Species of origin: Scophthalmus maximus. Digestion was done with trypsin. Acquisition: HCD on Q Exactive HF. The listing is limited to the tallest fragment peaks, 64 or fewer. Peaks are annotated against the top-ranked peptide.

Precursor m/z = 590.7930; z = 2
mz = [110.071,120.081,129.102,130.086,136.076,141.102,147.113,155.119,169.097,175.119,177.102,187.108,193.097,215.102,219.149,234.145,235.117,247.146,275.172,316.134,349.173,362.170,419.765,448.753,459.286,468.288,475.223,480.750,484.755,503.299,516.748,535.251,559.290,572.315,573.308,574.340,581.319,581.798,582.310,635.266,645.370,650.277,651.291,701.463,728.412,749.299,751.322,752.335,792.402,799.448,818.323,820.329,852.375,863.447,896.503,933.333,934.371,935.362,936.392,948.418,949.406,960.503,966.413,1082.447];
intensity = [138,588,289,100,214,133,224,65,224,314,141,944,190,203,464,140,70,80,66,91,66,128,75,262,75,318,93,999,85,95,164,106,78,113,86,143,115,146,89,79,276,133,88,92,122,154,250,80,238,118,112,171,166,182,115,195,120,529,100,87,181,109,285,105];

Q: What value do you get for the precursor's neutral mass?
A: 1179.571 Da, i.e. (m/z − 1.00728) × 2.

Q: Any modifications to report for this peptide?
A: Yes, this peptide carries oxidation on M5.

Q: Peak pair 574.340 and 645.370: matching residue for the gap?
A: With a residue mass of 71.037, alanine (A) matches the gap of 71.030.

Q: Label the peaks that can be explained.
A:
- y1, 175.119
- y4, 503.299
- y5, 574.340
- y6, 645.370
- y7, 792.402
- y8, 863.447
- y9, 960.503
- y9²⁺, 480.750
- y7-CH4SO, 728.412
- y8-CH4SO, 799.448
- y9-CH4SO, 896.503
- y9-CH4SO²⁺, 448.753
- a2, 193.097
- parent-H2O²⁺, 581.798
- int(PAM(+15.99)), 316.134
- immonium Y, 136.076

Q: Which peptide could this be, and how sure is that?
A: GYPAM(+15.99)AAINTR
Reliability: 0.99

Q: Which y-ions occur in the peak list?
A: y1, y4, y5, y6, y7, y8 and y9.

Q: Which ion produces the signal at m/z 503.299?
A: Ion y4 is the peak at m/z 503.299: the last 4 residues (INTR), charge 1+.